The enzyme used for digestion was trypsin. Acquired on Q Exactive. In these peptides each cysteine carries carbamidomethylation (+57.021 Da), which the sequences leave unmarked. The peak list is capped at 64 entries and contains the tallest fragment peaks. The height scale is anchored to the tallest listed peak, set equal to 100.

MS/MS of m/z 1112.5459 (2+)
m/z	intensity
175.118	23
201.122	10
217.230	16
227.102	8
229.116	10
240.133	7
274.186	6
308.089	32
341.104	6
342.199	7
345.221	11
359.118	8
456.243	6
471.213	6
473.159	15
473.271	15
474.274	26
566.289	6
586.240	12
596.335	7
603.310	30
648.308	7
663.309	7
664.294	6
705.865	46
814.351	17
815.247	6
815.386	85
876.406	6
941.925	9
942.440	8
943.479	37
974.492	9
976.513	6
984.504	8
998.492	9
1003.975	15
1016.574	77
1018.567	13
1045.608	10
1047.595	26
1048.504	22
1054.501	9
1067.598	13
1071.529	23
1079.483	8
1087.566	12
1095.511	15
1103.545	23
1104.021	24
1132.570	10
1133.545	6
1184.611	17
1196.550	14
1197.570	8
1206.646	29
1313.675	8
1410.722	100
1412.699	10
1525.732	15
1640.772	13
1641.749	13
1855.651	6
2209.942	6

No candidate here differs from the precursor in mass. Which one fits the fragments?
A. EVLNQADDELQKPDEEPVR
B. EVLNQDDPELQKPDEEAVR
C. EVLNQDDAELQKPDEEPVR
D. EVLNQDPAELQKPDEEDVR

(B)
A count of matched b and y ions gives 8 for A, 20 for B, 12 for C and 9 for D.

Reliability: 99%
Fragment assignments: 175.12 y_1 | 274.19 y_2 | 345.22 y_3 | 474.27 y_4 | 603.31 y_5 | 815.39 y_7 | 943.48 y_8 | 1071.53 y_9 | 1184.61 y_10 | 1313.68 y_11 | 1410.72 y_12 | 705.87 y_12 2+ | 1525.73 y_13 | 1640.77 y_14 | 941.93 y_16 2+ | 998.49 y_17 2+ | 229.12 b_2 | 342.20 b_3 | 456.24 b_4 | 814.35 b_7 | 1054.50 y_9-NH3 | 876.41 y_15-NH3 2+ | 566.29 b_5-H2O | 201.12 a_2 | 1103.55 prec-H2O 2+ | 1104.02 prec-NH3 2+ | 227.10 int(PE) | 359.12 int(QDD) | 473.16 int(NQDD) | 596.34 int(PELQK)